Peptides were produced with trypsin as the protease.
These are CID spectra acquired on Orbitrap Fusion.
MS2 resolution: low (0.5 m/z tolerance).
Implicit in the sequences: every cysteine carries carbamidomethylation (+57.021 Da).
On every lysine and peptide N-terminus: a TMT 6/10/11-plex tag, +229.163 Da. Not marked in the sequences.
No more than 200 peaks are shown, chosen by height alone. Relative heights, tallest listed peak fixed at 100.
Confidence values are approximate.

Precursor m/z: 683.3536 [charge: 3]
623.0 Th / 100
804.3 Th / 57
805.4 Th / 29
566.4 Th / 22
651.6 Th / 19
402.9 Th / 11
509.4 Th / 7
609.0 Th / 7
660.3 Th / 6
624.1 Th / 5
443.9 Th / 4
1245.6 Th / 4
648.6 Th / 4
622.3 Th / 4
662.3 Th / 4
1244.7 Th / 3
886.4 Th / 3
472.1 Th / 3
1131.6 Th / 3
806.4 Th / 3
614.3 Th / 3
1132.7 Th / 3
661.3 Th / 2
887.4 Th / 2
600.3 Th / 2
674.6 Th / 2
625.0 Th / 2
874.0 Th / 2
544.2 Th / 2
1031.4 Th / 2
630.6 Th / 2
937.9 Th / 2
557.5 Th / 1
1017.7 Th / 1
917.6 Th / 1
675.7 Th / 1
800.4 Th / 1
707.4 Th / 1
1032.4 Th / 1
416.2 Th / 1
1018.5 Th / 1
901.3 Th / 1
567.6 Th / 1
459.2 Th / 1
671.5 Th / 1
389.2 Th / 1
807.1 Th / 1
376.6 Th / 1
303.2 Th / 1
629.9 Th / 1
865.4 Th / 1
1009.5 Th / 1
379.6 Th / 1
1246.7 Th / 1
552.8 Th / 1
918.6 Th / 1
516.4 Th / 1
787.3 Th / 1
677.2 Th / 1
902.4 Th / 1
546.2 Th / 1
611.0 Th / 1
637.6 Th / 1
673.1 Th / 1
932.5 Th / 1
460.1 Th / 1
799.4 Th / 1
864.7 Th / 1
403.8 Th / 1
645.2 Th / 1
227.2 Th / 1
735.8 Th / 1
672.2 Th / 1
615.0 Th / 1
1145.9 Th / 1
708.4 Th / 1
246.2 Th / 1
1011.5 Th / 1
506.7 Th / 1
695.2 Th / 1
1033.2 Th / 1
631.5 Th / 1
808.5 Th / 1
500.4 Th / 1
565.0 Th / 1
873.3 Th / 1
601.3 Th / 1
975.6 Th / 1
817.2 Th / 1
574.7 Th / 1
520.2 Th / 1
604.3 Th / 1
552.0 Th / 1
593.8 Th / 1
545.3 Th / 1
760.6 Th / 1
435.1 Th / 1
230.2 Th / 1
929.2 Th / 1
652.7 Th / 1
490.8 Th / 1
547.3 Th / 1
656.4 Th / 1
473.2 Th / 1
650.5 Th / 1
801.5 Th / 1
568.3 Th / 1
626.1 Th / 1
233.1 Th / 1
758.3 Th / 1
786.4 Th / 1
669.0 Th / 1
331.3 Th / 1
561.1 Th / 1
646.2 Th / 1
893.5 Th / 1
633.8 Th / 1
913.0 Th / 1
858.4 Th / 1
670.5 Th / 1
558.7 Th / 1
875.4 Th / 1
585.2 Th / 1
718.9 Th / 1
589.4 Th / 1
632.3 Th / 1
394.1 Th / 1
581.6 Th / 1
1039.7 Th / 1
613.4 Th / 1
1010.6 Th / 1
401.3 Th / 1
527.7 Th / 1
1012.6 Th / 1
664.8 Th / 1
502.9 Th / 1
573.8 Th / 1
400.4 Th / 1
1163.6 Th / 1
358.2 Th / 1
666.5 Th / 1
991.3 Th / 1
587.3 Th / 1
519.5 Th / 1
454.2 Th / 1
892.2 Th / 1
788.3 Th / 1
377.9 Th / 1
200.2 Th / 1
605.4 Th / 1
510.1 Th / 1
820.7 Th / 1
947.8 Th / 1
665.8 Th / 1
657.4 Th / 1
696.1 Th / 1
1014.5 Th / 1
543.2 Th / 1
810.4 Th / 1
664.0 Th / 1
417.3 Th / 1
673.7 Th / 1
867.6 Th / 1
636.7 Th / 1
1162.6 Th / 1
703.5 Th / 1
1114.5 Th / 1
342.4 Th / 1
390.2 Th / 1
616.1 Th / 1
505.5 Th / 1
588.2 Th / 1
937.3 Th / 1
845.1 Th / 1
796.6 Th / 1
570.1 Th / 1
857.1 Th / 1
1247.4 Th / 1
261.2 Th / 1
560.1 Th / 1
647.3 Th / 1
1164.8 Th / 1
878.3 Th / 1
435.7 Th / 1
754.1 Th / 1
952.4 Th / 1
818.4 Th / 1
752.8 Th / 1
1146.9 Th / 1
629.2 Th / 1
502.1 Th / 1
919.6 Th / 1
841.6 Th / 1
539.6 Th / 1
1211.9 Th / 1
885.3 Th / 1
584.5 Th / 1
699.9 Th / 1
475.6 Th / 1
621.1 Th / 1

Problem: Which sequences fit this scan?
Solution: TQSNPEMNIPYQLQR
Confidence: 99%

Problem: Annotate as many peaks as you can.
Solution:
804.3,y6
402.9,y6^2+
660.3,b4
886.4,b6
509.4,b7^2+
1131.6,b8
566.4,b8^2+
1244.7,b9
623.0,b9^2+
662.3,b10-H2O^2+
661.3,b4 13C
805.4,y6 13C
1132.7,b8 13C

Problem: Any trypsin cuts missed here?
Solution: No site was missed.

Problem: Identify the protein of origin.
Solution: Ubiquitin carboxyl-terminal hydrolase 47 (PAPYR_2406, A0ABQ8UQC4), residues 457 to 471.

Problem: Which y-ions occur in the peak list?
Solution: y6.

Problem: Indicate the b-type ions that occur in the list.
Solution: b4, b6, b7, b8 and b9.